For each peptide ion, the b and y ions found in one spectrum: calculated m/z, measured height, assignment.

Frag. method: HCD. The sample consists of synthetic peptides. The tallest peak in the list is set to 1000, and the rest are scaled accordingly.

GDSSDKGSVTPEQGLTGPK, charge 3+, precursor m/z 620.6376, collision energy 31
147.113  27 y1+
173.056  49 b2+
244.166  47 y2+
260.088  37 b3+
301.187  81 y3+
347.120  11 b4+
350.703  9 y7++
402.235  109 y4+
462.147  37 b5+
463.751  1000 y9++
467.709  125 b10++
514.275  107 y10++
515.319  24 y5+
572.340  248 y6+
590.242  53 b6+
647.263  31 b7+
700.399  316 y7+
734.295  162 b8+
800.912  12 y16++
829.441  215 y8+
833.364  272 b9+
844.429  32 y17++
926.494  745 y9+
934.411  195 b10+
1027.542  41 y10+
1160.507  10 b12+

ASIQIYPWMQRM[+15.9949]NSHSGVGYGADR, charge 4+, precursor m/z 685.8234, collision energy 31
159.076  104 b2+
175.119  200 y1+
272.160  58 b3+
400.219  150 b4+
418.204  44 y4+
441.209  19 y9++
509.739  46 y10++
513.303  52 b5+
553.255  20 y11++
581.268  47 y5+
638.289  156 y6+
656.625  59 y17+++
668.645  35 b17+++
676.366  22 b6+
688.976  1000 y18+++
743.330  671 y19+++
781.025  219 y20+++
794.379  155 y8+
817.716  91 b22+++
823.711  122 y21+++
825.874  36 y15++
861.406  27 y22+++
881.411  176 y9+
891.394  78 y16++
984.434  51 y17++
1002.464  47 b17++
1018.470  28 y10+
1032.960  283 y18++
1114.492  91 y19++
1171.034  24 y20++

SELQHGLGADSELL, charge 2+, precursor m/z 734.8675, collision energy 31
132.102  113 y1+
217.082  334 b2+
245.186  429 y2+
330.166  94 b3+
447.227  22 b9++
458.225  33 b4+
504.741  153 b10++
548.257  143 b11++
595.283  179 b5+
612.778  94 b12++
652.305  141 b6+
669.320  18 b13++
765.389  333 b7+
822.410  139 b8+
893.448  228 b9+
1008.474  423 b10+
1011.511  20 y10+
1095.506  196 b11+
1224.549  1000 b12+
1252.653  14 y12+
1337.633  94 b13+

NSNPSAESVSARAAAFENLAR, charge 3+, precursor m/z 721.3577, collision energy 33
175.119  54 y1+
202.082  218 b2+
316.125  68 b3+
359.240  4 y3+
375.201  8 y6++
473.283  36 y4+
559.807  8 y10++
595.325  15 y11++
602.326  9 y5+
638.841  61 y12++
688.376  52 y13++
731.892  172 y14++
749.394  15 y6+
796.413  149 y15++
820.431  18 y7+
831.932  182 y16++
875.448  216 y17++
891.468  10 y8+
923.974  1000 y18++
958.958  8 b19++
962.505  18 y9+
980.995  120 y19++
1024.511  22 y20++

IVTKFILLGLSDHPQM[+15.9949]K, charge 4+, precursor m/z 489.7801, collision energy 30
147.113  158 y1+
213.160  269 b2+
294.148  68 y2+
328.663  61 y5++
381.194  72 y10+++
386.176  33 y6++
422.207  30 y3+
429.692  250 y7++
442.302  60 b4+
486.234  209 y8++
514.745  1000 y9++
519.260  400 y4+
548.304  107 y14+++
571.287  608 y10++
581.987  179 y15+++
589.371  139 b5+
615.010  186 y16+++
627.829  246 y11++
656.318  103 y5+
702.455  393 b6+
757.905  266 y13++
771.345  57 y6+
815.539  308 b7+
821.953  33 y14++
858.377  186 y7+
1028.483  116 y9+